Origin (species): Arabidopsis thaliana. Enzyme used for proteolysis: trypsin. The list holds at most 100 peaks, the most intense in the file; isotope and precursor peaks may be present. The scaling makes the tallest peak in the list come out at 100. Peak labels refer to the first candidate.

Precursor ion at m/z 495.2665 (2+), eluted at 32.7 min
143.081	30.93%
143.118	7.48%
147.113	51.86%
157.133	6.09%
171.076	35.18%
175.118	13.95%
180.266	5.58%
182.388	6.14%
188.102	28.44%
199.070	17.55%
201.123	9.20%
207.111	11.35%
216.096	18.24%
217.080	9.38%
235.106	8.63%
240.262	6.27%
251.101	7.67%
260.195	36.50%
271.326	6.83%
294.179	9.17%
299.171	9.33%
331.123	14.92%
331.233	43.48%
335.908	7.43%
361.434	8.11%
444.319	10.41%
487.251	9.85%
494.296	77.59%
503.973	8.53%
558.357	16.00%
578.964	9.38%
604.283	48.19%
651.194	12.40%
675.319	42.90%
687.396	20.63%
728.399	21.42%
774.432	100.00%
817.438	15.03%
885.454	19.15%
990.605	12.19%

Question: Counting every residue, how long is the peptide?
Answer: 9 residues long.

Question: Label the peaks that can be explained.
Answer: 147.113: y1 +K | 260.195: y2 +L | 331.233: y3 +A | 444.319: y4 +I | 558.357: y5 +N | 687.396: y6 +E | 774.432: y7 +S | 216.096: b2 +NT | 199.070: b2-NH3 | 188.102: a2 | 217.080: int. SE | 299.171: int. NIA | 331.123: int. SEN

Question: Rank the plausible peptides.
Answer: NTSENIALK
Match confidence: 99%

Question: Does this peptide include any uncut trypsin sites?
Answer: None.